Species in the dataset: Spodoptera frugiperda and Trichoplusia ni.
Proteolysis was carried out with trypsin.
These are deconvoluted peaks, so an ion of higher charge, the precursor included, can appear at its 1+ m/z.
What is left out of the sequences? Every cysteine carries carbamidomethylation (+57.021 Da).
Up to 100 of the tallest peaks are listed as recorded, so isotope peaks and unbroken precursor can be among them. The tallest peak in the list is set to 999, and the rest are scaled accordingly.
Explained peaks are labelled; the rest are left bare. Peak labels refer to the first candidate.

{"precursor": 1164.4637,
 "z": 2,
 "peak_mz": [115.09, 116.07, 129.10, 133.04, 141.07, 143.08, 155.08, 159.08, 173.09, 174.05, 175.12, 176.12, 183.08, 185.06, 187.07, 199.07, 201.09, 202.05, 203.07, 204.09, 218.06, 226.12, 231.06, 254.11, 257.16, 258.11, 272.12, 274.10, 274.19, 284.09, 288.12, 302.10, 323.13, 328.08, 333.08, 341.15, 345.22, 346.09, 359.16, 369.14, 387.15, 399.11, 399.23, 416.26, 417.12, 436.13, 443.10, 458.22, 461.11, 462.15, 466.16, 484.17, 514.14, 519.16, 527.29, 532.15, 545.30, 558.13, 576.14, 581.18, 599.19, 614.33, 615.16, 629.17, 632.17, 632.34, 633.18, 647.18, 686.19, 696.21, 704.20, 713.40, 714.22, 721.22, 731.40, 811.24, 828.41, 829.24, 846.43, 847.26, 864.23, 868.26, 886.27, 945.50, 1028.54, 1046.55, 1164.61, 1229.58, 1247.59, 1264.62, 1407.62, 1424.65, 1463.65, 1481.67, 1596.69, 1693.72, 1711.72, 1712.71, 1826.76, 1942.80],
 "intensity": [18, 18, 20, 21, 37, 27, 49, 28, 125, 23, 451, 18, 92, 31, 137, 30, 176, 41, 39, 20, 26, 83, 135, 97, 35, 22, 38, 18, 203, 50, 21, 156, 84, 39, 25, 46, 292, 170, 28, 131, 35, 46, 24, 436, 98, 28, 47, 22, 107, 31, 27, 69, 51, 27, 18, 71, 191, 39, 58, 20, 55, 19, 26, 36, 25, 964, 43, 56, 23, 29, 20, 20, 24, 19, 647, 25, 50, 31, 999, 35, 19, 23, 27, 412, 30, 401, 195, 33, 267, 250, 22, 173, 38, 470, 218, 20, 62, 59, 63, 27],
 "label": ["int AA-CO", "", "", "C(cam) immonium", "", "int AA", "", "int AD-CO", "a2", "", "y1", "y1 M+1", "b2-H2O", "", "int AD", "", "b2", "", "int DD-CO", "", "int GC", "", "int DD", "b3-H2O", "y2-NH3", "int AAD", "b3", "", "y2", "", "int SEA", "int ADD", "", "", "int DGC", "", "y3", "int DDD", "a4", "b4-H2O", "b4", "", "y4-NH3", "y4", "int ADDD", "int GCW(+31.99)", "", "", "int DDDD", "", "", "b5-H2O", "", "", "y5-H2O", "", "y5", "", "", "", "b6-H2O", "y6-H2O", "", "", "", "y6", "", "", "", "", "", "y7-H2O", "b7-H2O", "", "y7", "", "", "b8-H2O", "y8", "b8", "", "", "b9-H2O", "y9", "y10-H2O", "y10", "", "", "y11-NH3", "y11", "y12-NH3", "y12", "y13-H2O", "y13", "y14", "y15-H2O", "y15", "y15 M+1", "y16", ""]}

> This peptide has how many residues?
Peptide length = 21 residues.

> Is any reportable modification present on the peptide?
Yes, as follows: dioxidation on W11.

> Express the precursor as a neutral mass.
Result 2326.913 Da; calc: (m/z − 1.00728) × 2.

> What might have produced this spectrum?
EAADDDDDGCW(+31.99)TVDVSEAAVR 0.90

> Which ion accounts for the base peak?
The signal at m/z 846.43 is annotated y8: the last 8 residues (DVSEAAVR), charge 1+.

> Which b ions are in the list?
b2, b3, b4 and b8.

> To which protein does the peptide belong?
Eukaryotic translation initiation factor 5 (LOC118267830, A0A9R0DP28, Spodoptera frugiperda), residues 215 to 235 (not unique: other genes encoding it, 1).